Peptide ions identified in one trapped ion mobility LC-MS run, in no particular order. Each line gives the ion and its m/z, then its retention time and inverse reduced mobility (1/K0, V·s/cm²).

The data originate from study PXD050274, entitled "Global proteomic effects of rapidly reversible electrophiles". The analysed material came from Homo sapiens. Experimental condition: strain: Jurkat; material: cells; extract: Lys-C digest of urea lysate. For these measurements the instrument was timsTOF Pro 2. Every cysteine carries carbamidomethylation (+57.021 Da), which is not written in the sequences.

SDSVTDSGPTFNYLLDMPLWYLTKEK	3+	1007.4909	53.6	1.005
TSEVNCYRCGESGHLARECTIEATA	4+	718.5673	23.5	0.880
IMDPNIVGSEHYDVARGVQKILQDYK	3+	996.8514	45.3	1.173
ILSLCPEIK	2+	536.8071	33.5	0.863
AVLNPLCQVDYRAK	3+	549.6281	31.4	0.792
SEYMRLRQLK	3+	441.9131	22.1	0.720
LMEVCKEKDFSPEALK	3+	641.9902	27.9	0.882
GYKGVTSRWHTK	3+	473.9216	16.5	0.727
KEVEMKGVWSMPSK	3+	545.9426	26.9	0.804
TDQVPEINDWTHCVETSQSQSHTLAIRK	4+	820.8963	32.1	0.976
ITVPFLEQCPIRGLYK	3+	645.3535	41.5	0.843
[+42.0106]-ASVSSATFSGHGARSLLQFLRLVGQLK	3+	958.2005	49.4	1.180
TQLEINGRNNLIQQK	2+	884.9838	26.3	1.092
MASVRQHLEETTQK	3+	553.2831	18.2	0.769
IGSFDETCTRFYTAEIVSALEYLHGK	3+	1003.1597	50.2	1.159
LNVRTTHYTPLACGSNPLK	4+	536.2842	27.1	0.831
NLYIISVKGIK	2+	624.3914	33.1	0.945
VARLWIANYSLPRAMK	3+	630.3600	35.4	0.891
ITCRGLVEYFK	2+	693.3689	34.7	0.991
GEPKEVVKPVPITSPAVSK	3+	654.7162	25.0	0.861
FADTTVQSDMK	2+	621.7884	23.4	0.894
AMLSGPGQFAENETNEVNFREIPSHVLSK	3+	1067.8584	37.3	1.109
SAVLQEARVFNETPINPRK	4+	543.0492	30.1	0.822
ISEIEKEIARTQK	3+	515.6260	23.3	0.789
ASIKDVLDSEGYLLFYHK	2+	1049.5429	43.8	1.218
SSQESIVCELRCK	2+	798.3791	26.8	1.043
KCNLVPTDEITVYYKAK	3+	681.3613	30.6	0.916
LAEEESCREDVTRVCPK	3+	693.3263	20.3	0.893
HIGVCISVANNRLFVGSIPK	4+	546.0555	36.1	0.822
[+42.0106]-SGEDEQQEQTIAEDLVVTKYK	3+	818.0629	37.7	1.017
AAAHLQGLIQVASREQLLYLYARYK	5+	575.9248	40.5	0.855
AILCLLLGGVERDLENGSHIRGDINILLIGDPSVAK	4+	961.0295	53.2	1.071
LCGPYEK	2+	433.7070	18.9	0.771
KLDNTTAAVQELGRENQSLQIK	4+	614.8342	28.1	0.891
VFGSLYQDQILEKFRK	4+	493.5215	35.8	0.771
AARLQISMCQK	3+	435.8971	23.8	0.739
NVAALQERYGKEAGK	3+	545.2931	20.1	0.805
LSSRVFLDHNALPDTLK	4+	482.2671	31.8	0.818
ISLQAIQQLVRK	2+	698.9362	37.4	1.001
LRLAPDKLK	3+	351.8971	21.3	0.712
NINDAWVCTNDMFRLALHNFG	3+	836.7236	50.8	0.938
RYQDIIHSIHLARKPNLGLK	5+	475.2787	29.8	0.790
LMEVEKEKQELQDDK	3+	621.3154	22.4	0.844
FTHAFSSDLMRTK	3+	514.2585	26.1	0.800
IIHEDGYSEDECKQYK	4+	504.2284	19.0	0.784
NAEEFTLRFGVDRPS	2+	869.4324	34.0	1.079
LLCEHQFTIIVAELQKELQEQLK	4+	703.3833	52.0	0.892
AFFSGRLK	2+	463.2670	25.8	0.815
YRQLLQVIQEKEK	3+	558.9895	27.7	0.811
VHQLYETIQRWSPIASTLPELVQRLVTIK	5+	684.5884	52.6	0.921
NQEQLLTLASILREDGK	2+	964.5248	41.8	1.175
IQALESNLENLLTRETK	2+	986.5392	39.9	1.225
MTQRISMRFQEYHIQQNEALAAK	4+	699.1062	28.7	0.949